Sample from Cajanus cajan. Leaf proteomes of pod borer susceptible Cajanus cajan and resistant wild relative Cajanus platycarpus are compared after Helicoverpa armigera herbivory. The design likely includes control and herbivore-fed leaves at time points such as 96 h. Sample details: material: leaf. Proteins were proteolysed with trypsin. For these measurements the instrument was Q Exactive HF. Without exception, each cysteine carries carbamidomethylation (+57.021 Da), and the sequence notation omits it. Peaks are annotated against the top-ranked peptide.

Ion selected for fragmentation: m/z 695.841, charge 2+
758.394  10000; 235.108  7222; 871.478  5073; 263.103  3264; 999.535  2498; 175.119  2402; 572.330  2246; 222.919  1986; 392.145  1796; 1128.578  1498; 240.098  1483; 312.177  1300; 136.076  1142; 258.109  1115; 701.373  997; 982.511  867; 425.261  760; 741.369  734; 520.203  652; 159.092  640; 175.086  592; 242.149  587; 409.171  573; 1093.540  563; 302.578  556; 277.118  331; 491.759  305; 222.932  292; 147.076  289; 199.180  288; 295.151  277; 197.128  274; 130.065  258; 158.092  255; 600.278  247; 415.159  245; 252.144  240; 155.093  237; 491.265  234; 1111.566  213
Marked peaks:
175.119 → y(1) +R
312.177 → y(2) +H
425.261 → y(3) +L
572.330 → y(4) +F
701.373 → y(5) +E
758.394 → y(6) +G
871.478 → y(7) +I
999.535 → y(8) +Q
1128.578 → y(9) +E
263.103 → b(2) +DF
392.145 → b(3) +E
520.203 → b(4) +Q
158.092 → y(1)-NH3
295.151 → y(2)-NH3
741.369 → y(6)-NH3
982.511 → y(8)-NH3
491.265 → y(8)-H2O++
491.759 → y(8)-NH3++
235.108 → a(2)
240.098 → internal EQ-H2O
242.149 → internal QI
258.109 → internal EQ
277.118 → internal FE
Peptide: DFEQIGEFLHR
Posterior probability: 99%
PTMs: none | Molecular formula: C63H91N17O19 | Monoisotopic mass: 1389.6677 Da | Share of listed intensity explained: 84% | Bonds covered: 9 of 10 | Order not fixed by the main ion series: D1-F2